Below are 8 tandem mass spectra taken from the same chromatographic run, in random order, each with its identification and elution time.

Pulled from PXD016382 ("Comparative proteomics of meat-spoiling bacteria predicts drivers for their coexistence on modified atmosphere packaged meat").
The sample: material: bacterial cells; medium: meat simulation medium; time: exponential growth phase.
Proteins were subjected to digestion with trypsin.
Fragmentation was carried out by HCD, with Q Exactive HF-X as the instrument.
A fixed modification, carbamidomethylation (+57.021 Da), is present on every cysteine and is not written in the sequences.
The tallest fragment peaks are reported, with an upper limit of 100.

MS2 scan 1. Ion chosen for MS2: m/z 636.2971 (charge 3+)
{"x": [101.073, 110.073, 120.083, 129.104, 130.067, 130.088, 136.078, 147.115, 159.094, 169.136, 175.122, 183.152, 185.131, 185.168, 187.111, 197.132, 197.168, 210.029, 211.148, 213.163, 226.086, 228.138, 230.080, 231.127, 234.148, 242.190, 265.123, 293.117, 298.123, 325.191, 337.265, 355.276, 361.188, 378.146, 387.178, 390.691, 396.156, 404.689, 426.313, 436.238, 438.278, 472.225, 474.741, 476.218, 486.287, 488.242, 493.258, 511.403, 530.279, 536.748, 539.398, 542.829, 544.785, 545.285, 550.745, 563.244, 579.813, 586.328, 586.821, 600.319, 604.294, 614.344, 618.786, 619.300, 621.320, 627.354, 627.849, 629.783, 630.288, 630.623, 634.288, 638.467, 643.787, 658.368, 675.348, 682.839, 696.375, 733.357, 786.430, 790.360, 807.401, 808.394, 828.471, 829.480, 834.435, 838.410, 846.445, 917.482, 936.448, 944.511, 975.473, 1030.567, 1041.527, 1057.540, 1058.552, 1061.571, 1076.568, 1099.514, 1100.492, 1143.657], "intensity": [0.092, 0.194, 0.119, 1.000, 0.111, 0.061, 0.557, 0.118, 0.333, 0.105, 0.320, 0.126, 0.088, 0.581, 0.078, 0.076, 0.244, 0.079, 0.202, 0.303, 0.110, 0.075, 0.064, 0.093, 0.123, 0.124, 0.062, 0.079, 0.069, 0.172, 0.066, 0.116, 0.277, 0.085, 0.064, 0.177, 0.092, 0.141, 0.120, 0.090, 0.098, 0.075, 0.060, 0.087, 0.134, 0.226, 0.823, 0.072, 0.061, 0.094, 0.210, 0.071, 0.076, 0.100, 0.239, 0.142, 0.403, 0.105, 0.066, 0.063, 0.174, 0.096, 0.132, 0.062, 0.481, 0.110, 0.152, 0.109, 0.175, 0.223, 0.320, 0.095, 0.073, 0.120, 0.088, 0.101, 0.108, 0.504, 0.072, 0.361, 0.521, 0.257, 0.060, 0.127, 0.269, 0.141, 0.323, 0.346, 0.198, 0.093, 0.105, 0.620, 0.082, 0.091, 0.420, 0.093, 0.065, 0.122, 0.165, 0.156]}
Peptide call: [Gln->pyro-Glu]-QNSTEKHYEWQGFNR
Posterior probability: 99%
Other candidates: none
What each peak is: 101.073 is Imm-Q, 110.073 is Imm-H, 120.083 is Imm-F, 136.078 is Imm-Y, 159.094 is Imm-W, 175.122 is y1, 226.086 is b2, 396.156 is b4-H2O, 404.689 is b7^2, 436.238 is y3, 493.258 is y4, 550.745 is b9^2, 604.294 is y5-NH3, 618.786 is y9^2, 621.320 is y5, 630.288 is precursor-H2O^3, 630.623 is precursor-NH3^3, 643.787 is b10^2, 682.839 is y10^2, 790.360 is b7-H2O, 807.401 is y6, 936.448 is y7, 1099.514 is y8, 1100.492 is b9
RT: 40.0 min

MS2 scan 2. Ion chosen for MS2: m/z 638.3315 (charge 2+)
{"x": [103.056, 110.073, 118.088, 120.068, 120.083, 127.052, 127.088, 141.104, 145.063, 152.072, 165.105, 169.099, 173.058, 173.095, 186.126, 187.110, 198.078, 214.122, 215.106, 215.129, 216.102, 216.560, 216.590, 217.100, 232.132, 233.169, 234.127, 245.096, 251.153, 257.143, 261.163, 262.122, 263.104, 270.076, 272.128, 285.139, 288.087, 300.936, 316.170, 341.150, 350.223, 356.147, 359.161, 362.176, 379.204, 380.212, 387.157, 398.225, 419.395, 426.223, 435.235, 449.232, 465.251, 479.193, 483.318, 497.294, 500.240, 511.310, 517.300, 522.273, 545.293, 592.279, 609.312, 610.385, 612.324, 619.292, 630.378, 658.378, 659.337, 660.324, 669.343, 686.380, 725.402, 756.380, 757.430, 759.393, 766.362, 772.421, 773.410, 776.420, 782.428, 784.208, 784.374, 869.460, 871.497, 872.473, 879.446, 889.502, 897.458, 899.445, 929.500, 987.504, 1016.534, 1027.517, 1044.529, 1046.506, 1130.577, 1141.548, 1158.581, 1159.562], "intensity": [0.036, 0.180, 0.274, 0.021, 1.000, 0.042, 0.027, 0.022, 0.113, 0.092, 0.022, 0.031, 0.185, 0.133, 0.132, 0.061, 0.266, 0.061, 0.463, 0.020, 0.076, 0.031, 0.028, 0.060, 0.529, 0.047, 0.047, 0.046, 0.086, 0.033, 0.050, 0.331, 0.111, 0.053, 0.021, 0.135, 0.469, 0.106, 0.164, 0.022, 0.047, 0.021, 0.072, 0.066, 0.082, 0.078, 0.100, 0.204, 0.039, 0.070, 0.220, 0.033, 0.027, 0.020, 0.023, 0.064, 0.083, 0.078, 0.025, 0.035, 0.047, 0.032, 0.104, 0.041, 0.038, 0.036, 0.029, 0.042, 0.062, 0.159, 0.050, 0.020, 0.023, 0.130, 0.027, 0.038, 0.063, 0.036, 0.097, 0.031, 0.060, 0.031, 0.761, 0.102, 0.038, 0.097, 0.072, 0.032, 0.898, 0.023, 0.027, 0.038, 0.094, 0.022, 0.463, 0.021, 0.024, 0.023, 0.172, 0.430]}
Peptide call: DGDVLHFLFNV
Posterior probability: 99%
Other candidates: none
What each peak is: 110.073 is Imm-H, 118.088 is y1, 120.083 is Imm-F, 145.063 is a2, 173.058 is b2, 214.122 is y2-H2O, 215.106 is y2-NH3, 232.132 is y2, 233.169 is internal-FL-CO, 234.127 is internal-FN-CO, 251.153 is internal-LH, 257.143 is internal-HF-CO, 261.163 is internal-FL, 262.122 is internal-FN, 270.076 is b3-H2O, 272.128 is internal-GDV, 285.139 is internal-HF, 288.087 is b3, 350.223 is internal-VLH, 359.161 is a4, 362.176 is y3-NH3, 379.204 is y3, 387.157 is b4, 398.225 is internal-LHF, 449.232 is b8^2, 465.251 is internal-DVLH, 497.294 is internal-VLHF, 500.240 is b5, 511.310 is internal-LHFL, 545.293 is internal-HFLF, 619.292 is b6-H2O, 756.380 is a7, 759.393 is y6-NH3, 766.362 is b7-H2O, 776.420 is y6, 784.374 is b7, 869.460 is a8, 872.473 is y7-NH3, 879.446 is b8-H2O, 889.502 is y7, 897.458 is b8, 1016.534 is a9, 1044.529 is b9, 1130.577 is a10, 1141.548 is b10-NH3, 1158.581 is b10
RT: 69.3 min

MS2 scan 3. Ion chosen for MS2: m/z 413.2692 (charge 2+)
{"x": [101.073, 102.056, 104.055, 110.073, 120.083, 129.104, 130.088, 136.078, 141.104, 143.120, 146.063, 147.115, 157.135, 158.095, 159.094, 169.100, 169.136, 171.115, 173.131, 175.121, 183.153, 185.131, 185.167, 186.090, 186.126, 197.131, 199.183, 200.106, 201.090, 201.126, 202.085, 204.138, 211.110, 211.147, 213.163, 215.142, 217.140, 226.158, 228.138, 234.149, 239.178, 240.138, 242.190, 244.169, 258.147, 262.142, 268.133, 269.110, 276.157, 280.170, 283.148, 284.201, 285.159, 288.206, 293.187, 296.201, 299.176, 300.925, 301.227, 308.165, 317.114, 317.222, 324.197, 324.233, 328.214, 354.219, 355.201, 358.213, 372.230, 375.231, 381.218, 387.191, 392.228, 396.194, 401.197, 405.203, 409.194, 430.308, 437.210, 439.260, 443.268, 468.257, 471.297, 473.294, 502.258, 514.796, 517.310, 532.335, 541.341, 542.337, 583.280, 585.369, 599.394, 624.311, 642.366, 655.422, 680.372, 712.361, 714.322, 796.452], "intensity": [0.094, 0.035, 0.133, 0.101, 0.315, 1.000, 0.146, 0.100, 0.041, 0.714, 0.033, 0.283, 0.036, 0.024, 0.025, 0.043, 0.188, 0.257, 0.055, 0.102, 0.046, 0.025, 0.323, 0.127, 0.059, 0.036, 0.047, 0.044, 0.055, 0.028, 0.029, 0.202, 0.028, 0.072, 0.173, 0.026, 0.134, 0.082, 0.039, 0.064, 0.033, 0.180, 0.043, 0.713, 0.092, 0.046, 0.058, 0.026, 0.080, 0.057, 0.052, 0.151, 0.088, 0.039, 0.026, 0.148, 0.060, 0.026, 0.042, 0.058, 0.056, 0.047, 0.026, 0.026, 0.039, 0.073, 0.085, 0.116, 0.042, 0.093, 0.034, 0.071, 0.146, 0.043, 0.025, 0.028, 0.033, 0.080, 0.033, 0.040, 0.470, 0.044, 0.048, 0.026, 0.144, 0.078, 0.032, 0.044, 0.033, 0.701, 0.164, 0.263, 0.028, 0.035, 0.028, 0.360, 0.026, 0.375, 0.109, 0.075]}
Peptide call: GLIVAQPK
Posterior probability: 99%
Other candidates: none
What each peak is: 101.073 is Imm-Q, 129.104 is y1-H2O, 130.088 is y1-NH3, 143.120 is a2, 147.115 is y1, 171.115 is b2, 226.158 is y2-H2O, 244.169 is y2, 284.201 is b3, 299.176 is internal-VAQ, 328.214 is y6^2, 354.219 is y3-H2O, 355.201 is y3-NH3, 372.230 is y3, 443.268 is y4, 542.337 is y5, 655.422 is y6
RT: 36.4 min

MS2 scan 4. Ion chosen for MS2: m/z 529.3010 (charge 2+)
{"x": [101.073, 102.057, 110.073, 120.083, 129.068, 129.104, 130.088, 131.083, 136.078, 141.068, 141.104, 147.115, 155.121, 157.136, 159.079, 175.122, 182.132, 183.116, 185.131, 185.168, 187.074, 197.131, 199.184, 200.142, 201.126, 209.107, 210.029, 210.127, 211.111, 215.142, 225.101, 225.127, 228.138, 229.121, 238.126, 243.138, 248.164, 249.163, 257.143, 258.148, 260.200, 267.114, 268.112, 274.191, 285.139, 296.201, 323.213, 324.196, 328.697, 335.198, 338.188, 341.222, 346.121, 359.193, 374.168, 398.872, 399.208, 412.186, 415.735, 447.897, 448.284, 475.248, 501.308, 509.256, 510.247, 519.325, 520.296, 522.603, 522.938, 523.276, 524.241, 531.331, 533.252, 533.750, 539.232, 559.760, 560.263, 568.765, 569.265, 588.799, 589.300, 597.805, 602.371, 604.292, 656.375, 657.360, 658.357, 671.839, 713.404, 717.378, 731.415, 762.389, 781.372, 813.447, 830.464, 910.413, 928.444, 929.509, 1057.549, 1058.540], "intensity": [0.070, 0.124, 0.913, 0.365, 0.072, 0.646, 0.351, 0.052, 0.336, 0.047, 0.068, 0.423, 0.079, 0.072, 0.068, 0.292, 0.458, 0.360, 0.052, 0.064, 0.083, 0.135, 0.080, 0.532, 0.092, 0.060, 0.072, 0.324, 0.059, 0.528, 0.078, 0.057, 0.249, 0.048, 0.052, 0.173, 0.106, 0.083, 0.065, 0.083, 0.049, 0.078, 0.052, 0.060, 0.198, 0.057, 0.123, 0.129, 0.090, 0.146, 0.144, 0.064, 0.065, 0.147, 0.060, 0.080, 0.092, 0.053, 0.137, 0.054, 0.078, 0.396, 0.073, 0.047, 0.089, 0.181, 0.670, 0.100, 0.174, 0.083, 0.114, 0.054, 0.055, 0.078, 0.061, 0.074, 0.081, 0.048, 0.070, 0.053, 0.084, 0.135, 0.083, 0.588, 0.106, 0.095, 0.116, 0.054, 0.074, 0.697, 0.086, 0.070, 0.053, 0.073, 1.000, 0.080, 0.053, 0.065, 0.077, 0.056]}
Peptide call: QVILEHYR
Posterior probability: 99%
Other candidates: none
What each peak is: 101.073 is a1, 102.057 is Imm-E, 110.073 is Imm-H, 136.078 is Imm-Y, 175.122 is y1, 200.142 is a2, 210.127 is b2-H2O, 211.111 is b2-NH3, 228.138 is b2, 267.114 is internal-EH, 323.213 is b3-H2O, 324.196 is b3-NH3, 338.188 is y2, 341.222 is b3, 359.193 is y5^2, 415.735 is y6^2, 475.248 is y3, 520.296 is precursor-H2O^2, 604.292 is y4, 717.378 is y5, 830.464 is y6
Another precursor seems to contribute: ELFHSANEHALSTK (3+), giving 147.115 is y1, 243.138 is b2, 248.164 is y2, 335.198 is y3, 448.284 is y4, 519.325 is y5, 1057.549 is y10
RT: 33.3 min

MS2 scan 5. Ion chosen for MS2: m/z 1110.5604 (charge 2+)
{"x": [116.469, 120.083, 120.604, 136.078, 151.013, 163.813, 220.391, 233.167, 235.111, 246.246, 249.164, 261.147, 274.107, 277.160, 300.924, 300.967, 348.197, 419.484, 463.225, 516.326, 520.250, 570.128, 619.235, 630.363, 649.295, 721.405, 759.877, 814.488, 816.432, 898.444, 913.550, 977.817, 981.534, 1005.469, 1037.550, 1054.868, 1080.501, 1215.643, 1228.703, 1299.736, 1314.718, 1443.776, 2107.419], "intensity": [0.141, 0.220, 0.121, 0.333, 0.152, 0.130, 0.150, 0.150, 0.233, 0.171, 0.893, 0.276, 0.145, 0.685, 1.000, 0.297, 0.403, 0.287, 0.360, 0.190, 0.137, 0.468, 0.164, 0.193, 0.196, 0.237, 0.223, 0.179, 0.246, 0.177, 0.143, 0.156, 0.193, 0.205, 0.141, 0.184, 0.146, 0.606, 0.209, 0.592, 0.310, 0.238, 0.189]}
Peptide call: YLADGEQEVSAIQHALSFIE
Posterior probability: 99%
Other candidates: none
What each peak is: 120.083 is Imm-F, 136.078 is Imm-Y, 235.111 is internal-SF, 249.164 is a2, 261.147 is y2, 277.160 is b2, 348.197 is b3, 463.225 is b4, 520.250 is b5, 649.295 is b6, 816.432 is y7, 898.444 is b17-NH3^2, 1005.469 is b9, 1215.643 is y11, 1314.718 is y12, 1443.776 is y13
RT: 68.5 min

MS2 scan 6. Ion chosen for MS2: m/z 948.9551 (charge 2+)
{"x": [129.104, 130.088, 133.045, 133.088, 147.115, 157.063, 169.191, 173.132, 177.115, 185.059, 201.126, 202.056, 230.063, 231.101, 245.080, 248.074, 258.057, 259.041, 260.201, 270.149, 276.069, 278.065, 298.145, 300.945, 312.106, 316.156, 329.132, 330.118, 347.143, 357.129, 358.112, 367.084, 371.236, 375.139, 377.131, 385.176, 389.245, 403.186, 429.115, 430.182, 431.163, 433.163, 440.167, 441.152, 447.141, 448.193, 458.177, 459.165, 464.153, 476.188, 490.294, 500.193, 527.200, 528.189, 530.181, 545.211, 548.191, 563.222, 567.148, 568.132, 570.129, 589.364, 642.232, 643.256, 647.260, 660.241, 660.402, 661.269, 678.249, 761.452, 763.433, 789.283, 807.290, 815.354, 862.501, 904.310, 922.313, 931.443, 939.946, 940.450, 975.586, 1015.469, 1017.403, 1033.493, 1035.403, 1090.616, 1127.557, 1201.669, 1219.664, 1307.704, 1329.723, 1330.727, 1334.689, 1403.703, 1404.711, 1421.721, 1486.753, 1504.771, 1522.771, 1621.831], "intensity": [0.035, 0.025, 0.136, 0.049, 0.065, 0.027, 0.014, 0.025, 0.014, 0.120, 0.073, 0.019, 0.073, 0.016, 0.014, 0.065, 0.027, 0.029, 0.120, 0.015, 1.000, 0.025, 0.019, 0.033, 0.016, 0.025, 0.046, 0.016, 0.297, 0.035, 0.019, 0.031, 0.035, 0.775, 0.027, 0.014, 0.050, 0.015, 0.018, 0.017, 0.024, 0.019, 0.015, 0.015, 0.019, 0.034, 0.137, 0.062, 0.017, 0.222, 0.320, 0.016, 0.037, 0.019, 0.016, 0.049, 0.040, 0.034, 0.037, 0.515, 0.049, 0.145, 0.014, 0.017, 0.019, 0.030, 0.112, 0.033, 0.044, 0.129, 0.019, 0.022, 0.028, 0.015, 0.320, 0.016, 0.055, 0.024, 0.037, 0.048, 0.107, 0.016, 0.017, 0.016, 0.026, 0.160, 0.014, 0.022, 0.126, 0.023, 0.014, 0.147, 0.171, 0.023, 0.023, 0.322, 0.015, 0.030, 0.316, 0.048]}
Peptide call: CDVTSDEDITTAVTELK
Posterior probability: 99%
Other candidates: none
What each peak is: 129.104 is y1-H2O, 130.088 is y1-NH3, 133.045 is a1, 147.115 is y1, 173.132 is internal-VT-CO, 201.126 is internal-VT, 231.101 is internal-TE, 245.080 is internal-DE, 248.074 is a2, 258.057 is b2-H2O, 260.201 is y2, 276.069 is b2, 298.145 is internal-DVT-H2O, 316.156 is internal-DVT, 347.143 is a3, 357.129 is b3-H2O, 371.236 is y3-H2O, 375.139 is b3, 389.245 is y3, 403.186 is internal-DVTS, 433.163 is internal-TSDE, 447.141 is internal-SDED, 448.193 is a4, 458.177 is b4-H2O, 476.188 is b4, 490.294 is y4, 545.211 is b5-H2O, 563.222 is b5, 589.364 is y5, 660.241 is b6-H2O, 660.402 is y6, 678.249 is b6, 761.452 is y7, 789.283 is b7-H2O, 807.290 is b7, 862.501 is y8, 904.310 is b8-H2O, 939.946 is precursor-H2O^2, 940.450 is precursor-NH3^2, 975.586 is y9, 1017.403 is b9-H2O, 1035.403 is b9, 1090.616 is y10, 1219.664 is y11, 1334.689 is y12, 1403.703 is y13-H2O, 1404.711 is y13-H2O iso1, 1421.721 is y13, 1504.771 is y14-H2O, 1522.771 is y14, 1621.831 is y15
RT: 51.6 min

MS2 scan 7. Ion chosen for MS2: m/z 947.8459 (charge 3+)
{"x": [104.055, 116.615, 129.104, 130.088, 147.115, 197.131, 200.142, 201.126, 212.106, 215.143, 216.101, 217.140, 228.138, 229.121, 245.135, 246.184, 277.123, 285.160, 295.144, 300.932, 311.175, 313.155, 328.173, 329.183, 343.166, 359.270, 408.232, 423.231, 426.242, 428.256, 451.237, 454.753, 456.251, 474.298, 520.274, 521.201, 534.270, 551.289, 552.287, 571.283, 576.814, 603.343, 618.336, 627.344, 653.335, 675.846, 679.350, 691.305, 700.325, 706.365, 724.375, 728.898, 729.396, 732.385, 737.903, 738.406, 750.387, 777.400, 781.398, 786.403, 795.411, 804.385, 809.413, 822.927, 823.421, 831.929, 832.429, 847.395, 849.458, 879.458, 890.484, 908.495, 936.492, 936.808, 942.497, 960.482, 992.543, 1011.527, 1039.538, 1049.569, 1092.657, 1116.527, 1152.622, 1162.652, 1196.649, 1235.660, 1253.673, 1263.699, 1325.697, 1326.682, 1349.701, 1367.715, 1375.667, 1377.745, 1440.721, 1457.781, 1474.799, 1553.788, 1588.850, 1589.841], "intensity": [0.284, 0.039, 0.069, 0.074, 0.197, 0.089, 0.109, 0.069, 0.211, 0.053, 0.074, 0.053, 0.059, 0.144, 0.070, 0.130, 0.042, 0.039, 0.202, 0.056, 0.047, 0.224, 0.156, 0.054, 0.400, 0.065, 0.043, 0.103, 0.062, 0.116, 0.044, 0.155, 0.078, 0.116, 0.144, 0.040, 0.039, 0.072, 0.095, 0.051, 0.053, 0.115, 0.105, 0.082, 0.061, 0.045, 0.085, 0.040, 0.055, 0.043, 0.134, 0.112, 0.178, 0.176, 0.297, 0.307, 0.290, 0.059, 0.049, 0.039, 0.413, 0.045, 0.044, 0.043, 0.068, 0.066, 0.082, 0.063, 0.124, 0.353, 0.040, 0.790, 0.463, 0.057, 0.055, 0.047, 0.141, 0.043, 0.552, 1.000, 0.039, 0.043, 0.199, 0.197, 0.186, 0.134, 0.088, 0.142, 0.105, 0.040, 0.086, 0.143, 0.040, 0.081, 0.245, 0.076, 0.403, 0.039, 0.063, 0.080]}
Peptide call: VVDHTTAALMLTNPNTLGLFEEDIVK
Posterior probability: 99%
Other candidates: none
What each peak is: 104.055 is Imm-M, 129.104 is y1-H2O, 130.088 is y1-NH3, 147.115 is y1, 197.131 is internal-LT-H2O, 201.126 is internal-DI-CO, 212.106 is internal-NP, 215.143 is internal-LT, 216.101 is internal-TN, 217.140 is internal-LM-CO, 229.121 is internal-DI, 245.135 is internal-LM, 246.184 is y2, 277.123 is internal-FE, 295.144 is internal-TNP-H2O, 313.155 is internal-TNP, 359.270 is y3, 426.242 is internal-LTNP, 451.237 is b4, 454.753 is b9^2, 474.298 is y4, 520.274 is b10^2, 534.270 is b5-H2O, 552.287 is b5, 576.814 is b11^2, 603.343 is y5, 618.336 is b12-H2O^2, 627.344 is b12^2, 653.335 is b6, 675.846 is b13-NH3^2, 706.365 is b7-H2O, 724.375 is b7, 728.898 is y13-H2O^2, 729.396 is y13-NH3^2, 732.385 is y6, 737.903 is y13^2, 738.406 is y13^2 iso1, 777.400 is b8-H2O, 781.398 is b15-NH3^2, 795.411 is b8, 831.929 is b16-NH3^2, 832.429 is b16-NH3^2 iso1, 879.458 is y7, 890.484 is b9-H2O, 908.495 is b9, 992.543 is y8, 1039.538 is b10, 1049.569 is y9, 1152.622 is b11, 1162.652 is y10, 1235.660 is b12-H2O, 1253.673 is b12, 1263.699 is y11, 1349.701 is b13-H2O, 1367.715 is b13, 1377.745 is y12, 1457.781 is y13-NH3, 1474.799 is y13, 1588.850 is y14, 1589.841 is y14 iso1
RT: 63.1 min

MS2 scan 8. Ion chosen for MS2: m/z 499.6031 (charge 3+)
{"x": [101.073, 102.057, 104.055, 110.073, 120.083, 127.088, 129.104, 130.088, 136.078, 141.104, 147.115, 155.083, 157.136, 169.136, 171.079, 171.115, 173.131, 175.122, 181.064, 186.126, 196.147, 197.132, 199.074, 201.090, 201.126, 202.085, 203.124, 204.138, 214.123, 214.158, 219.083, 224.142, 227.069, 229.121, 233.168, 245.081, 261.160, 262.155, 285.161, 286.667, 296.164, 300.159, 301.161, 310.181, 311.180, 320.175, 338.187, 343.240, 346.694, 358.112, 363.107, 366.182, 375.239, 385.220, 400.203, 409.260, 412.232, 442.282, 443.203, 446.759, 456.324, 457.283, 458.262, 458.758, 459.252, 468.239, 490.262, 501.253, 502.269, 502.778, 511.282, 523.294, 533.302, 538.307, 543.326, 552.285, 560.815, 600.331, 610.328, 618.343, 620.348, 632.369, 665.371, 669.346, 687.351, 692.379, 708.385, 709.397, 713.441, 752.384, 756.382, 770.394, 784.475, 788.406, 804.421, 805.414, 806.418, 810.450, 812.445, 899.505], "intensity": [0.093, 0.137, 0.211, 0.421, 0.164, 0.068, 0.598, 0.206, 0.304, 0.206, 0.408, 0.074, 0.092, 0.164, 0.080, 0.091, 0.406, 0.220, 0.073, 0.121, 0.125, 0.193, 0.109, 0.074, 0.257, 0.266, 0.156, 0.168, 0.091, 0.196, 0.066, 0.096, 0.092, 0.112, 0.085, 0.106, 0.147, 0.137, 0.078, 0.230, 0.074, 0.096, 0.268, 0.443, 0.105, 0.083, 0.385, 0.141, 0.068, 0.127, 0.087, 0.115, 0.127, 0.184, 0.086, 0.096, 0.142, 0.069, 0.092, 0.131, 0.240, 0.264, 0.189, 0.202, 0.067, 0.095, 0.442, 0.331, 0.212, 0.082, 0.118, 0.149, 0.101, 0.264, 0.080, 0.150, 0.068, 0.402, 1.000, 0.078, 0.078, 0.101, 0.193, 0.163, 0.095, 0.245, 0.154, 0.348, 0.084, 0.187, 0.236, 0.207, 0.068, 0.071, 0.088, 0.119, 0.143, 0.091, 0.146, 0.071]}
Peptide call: SIHYVSTVSNVYK
Posterior probability: 99%
Other candidates: none
What each peak is: 110.073 is Imm-H, 129.104 is y1-H2O, 130.088 is y1-NH3, 136.078 is Imm-Y, 147.115 is y1, 173.131 is a2, 201.126 is b2, 310.181 is y2, 320.175 is b3-H2O, 338.187 is b3, 400.203 is internal-HYV, 490.262 is y9-NH3^2, 501.253 is b4, 523.294 is y4, 610.328 is y5, 669.346 is b6-H2O, 687.351 is b6, 709.397 is y6, 770.394 is b7-H2O, 788.406 is b7, 810.450 is y7
RT: 38.3 min